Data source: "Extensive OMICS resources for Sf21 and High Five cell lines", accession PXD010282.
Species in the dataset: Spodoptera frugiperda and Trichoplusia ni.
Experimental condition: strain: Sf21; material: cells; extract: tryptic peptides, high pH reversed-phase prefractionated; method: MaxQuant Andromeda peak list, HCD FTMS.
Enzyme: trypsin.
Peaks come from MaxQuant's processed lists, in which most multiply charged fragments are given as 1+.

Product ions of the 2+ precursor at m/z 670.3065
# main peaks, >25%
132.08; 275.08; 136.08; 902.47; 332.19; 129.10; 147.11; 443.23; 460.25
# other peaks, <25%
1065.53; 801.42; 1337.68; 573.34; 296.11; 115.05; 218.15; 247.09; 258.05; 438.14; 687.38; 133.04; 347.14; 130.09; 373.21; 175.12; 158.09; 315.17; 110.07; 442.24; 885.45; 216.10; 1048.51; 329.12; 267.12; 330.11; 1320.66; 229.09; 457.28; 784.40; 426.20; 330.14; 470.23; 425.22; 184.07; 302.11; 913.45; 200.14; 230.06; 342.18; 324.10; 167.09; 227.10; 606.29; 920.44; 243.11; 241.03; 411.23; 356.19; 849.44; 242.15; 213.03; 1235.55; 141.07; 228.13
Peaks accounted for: 147.11 y1 +K, 218.15 y2 +A, 332.19 y3 +N, 460.25 y4 +Q, 573.34 y5 +L, 687.38 y6 +N, 801.42 y7 +N, 902.47 y8 +T, 1065.53 y9 +Y, 275.08 b2 +NC(+57.02), 438.14 b3 +Y, 129.10 y1-H2O, 130.09 y1-NH3, 200.14 y2-H2O, 315.17 y3-NH3, 442.24 y4-H2O, 443.23 y4-NH3, 784.40 y7-NH3, 885.45 y8-NH3, 1048.51 y9-NH3, 258.05 b2-NH3, 247.09 a2, 216.10 internal TN, 228.13 internal NL, 229.09 internal NN, 242.15 internal LQ, 243.11 internal QN, 296.11 internal C(+57.02)Y-CO, 324.10 internal C(+57.02)Y, 330.14 internal TNN, 342.18 internal NNL, 356.19 internal NLQ, 470.23 internal NNLQ, 133.04 C(cam) immonium, 136.08 Y immonium
Candidate: NC(+57.02)YTNNLQNAK
Assignment confidence: 0.99
Not ruled out: nothing close
Modified residues: carbamidomethylation on C2
Elemental formula: C54H86N18O20S
Calculated mass: 1338.5986 Da
Precursor mass error: -0.2 ppm
Observed mass: 1338.598 Da